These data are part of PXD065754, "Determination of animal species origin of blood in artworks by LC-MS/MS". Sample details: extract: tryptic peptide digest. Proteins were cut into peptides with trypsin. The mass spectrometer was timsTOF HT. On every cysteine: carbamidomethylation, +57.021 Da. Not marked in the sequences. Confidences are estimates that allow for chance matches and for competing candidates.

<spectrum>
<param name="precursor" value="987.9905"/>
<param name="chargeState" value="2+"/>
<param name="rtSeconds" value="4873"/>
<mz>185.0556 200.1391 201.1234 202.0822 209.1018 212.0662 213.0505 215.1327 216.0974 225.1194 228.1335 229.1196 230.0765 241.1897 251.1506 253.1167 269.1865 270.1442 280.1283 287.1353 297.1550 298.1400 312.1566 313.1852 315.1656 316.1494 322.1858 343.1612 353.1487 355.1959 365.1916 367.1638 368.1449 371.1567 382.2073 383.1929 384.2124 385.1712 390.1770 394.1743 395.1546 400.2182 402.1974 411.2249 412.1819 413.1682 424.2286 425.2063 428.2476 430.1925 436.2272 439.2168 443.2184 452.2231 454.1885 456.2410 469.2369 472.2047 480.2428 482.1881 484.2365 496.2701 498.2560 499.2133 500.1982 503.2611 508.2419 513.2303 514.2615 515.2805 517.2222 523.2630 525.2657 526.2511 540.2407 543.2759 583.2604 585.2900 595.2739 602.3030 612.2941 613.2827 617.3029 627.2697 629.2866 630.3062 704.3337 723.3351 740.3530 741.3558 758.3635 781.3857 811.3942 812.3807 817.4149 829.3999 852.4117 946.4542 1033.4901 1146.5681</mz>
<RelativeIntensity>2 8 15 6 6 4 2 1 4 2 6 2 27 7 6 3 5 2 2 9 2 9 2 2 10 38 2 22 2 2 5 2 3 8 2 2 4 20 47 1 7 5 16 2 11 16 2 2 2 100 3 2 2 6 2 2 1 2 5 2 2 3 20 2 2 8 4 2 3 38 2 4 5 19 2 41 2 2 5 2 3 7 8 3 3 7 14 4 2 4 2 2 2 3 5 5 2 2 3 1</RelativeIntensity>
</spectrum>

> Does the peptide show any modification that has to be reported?
No.

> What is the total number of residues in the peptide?
Number of residues: 18.

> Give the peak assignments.
mz,ion
253.1167,y2 +AY
390.1770,y3 +H
503.2611,y4 +L
617.3029,y5 +N
704.3337,y6 +S
817.4149,y7 +L
946.4542,y8 +E
1033.4901,y9 +S
1146.5681,y10 +L
201.1234,b2 +SL
316.1494,b3 +D
430.1925,b4 +N
543.2759,b5 +I
630.3062,b6 +S
758.3635,b7 +Q
829.3999,b8 +A
508.2419,y9-H2O++
298.1400,b3-H2O
412.1819,b4-H2O
413.1682,b4-NH3
525.2657,b5-H2O
526.2511,b5-NH3
612.2941,b6-H2O
613.2827,b6-NH3
740.3530,b7-H2O
811.3942,b8-H2O
812.3807,b8-NH3
402.1974,a4
515.2805,a5
200.1391,internal NI-CO
202.0822,internal SN
209.1018,internal HA
216.0974,internal SQ
228.1335,internal NI
229.1196,internal LD
230.0765,internal DN
251.1506,internal LH
287.1353,internal SQA
297.1550,internal NIS-H2O
313.1852,internal QAL
315.1656,internal NIS
322.1858,internal LHA
343.1612,internal LDN
365.1916,internal NLH
400.2182,internal ISQA
428.2476,internal LSNL
436.2272,internal NLHA
452.2231,internal SNLH
456.2410,internal LDNI

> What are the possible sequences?
SLDNISQALSELSNLHAY (confident, 99%)

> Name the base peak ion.
The peak at m/z 430.1925 is the ion b4, which here means the first 4 residues (SLDN), charge 1+.

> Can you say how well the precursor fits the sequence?
m/z (calc) = 987.9920; error = -1.5 ppm.